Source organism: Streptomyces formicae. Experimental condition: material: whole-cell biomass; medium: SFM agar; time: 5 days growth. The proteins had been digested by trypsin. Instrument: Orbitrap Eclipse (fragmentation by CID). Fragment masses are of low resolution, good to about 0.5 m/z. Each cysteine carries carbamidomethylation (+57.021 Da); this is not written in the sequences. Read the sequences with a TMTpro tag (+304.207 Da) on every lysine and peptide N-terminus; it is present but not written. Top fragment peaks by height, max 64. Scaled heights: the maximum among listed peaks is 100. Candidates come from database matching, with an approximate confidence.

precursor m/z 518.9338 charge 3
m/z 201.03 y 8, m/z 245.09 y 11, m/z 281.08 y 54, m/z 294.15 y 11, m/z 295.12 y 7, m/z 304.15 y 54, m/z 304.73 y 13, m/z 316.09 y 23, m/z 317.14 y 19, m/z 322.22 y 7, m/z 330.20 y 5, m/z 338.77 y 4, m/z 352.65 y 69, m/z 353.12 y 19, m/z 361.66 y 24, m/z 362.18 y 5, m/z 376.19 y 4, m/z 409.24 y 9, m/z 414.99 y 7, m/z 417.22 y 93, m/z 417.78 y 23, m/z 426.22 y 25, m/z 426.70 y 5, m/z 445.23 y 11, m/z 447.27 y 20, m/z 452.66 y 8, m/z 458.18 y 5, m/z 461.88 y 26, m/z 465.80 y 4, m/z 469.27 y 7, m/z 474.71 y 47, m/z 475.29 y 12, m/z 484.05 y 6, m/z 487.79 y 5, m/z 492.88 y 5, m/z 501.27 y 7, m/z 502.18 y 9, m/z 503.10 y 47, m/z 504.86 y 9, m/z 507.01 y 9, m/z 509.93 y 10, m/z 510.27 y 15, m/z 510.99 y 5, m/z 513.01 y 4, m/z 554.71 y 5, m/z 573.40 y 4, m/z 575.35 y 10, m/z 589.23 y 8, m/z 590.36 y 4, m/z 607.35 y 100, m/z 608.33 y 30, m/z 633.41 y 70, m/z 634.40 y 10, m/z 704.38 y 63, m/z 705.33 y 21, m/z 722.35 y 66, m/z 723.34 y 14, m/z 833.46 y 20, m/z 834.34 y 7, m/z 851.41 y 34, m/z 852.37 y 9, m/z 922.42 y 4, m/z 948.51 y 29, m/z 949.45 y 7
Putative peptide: AAWAEDPTSFR (0.99)
Mods: only the fixed ones
Formula: C64[13C]7H104N16[15N]2O21
Theoretical neutral mass: 1553.7799 Da
Precursor mass error: -0.2 ppm
Intensity explained: 63%
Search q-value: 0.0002
Species: Streptomyces formicae
Precursor neutral mass: 1553.780 Da
Residues the ladder does not order: F10-R11
Ions assigned: y2+ at 322.22 | y3+ at 409.24 | y4+ at 510.27 | y5+ at 607.35 | y6+ at 722.35 | y6++ at 361.66 | y7+ at 851.41 | y7++ at 426.22 | y8+ at 922.42 | y8++ at 461.88 | y9++ at 554.71 | b1+ at 376.19 | b2+ at 447.27 | b3+ at 633.41 | b4+ at 704.38 | b5+ at 833.46 | b5++ at 417.22 | b6+ at 948.51 | b6++ at 474.71 | b6-H2O++ at 465.80 | y5++ or y2-H2O+ at 304.15 | y5+ M+1 at 608.33 | b3+ M+1 at 634.40 | b4+ M+1 at 705.33 | y6+ M+1 at 723.34 | y7+ M+1 at 852.37 | b6+ M+1 at 949.45